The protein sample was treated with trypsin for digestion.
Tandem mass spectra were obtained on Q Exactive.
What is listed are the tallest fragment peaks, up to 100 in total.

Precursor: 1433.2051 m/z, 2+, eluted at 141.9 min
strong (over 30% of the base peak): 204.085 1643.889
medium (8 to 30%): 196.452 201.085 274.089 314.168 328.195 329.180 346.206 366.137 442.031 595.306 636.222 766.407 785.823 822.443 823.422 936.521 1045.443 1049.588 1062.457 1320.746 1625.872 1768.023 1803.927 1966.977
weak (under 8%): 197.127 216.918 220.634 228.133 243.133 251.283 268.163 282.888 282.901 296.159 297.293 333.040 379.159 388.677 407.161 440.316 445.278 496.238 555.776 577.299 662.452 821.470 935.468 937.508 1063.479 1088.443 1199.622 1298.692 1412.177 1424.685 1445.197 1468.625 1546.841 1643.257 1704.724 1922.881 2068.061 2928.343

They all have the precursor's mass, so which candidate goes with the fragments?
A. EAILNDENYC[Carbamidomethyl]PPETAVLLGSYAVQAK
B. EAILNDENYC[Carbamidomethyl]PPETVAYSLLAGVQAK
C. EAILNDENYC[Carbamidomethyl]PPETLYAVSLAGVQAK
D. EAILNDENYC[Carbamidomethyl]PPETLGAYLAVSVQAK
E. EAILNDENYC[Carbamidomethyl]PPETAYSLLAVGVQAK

Option A. Matched b and y fragment ions: 15 for A, 12 for B, 12 for C, 12 for D and 11 for E.

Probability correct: 0.99
Identified fragments: b2 = 201.085; int LN = 228.133; b3-H2O = 296.159; b3 = 314.168; y3-H2O = 328.195; y3-NH3 = 329.180; y3 = 346.206; int GSYA = 379.159; y4 = 445.278; int PPETA = 496.238; int PPETAV = 595.306; y7 = 766.407; y16++ = 822.443; y8 = 823.422; y9 = 936.521; b9-NH3 = 1045.443; y10 = 1049.588; b9 = 1062.457; y13 = 1320.746; prec-NH3++ = 1424.685; y15 = 1546.841; y16-H2O = 1625.872; y16 = 1643.889; y17 = 1803.927; y18 = 1966.977